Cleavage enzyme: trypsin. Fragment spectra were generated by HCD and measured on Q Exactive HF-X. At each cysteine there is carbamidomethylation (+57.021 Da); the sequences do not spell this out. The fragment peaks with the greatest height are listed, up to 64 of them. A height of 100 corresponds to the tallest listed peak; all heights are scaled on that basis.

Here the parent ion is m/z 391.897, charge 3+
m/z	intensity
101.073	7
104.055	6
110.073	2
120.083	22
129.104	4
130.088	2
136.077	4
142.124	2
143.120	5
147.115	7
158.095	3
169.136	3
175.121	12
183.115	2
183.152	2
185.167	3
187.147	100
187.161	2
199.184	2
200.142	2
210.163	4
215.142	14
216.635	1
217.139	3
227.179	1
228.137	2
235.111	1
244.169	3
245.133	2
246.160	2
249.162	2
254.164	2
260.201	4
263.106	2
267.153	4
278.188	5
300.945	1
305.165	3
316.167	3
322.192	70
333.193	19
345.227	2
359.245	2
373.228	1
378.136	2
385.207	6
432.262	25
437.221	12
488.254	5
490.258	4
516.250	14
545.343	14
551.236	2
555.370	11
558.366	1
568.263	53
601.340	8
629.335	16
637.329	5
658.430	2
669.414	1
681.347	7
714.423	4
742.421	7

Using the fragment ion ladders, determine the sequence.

With a charge of 3+, the precursor at m/z 391.897 amounts to 1172.669 Da as a neutral molecule.

y series, reading in from the C-terminus, initial value water plus a proton (19.018):
y1 175.121: +156.103 = R
y2 246.160: +71.039 = A
y3 333.193: +87.033 = S
y4 432.262: +99.069 = V
y5 545.343: +113.081 = L/I
y6 658.430: +113.087 = L/I
What is left from the last y ion to MH+: 515.25 = a gap of unknown composition

For the b series, read from the N-terminus and start from a proton (1.007):
b2 254.164: +253.157 = a gap (could be P + R, in either order)
b3 385.207: +131.043 = M
b4 516.250: +131.043 = M
b5 629.335: +113.085 = L/I
b6 742.421: +113.086 = L/I

Combined: [253.157]MMLLVSAR. These steps give only the mass of each gap. Any L could be I.

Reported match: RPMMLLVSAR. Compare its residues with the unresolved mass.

Gap 253.157 -> RP (253.154)
Peptide mass: 1172.652 Da (calculated).

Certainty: confident, 99%
Ion assignments:
432.262 → y4
333.193 → y3
629.335 → b5
545.343 → y5
516.250 → b4
175.121 → y1
601.340 → a5
742.421 → b6
385.207 → b3
104.055 → immonium M
488.254 → a4
714.423 → a6
316.167 → y3-NH3
158.095 → y1-NH3
254.164 → b2
246.160 → y2
658.430 → y6
216.635 → y4(2+)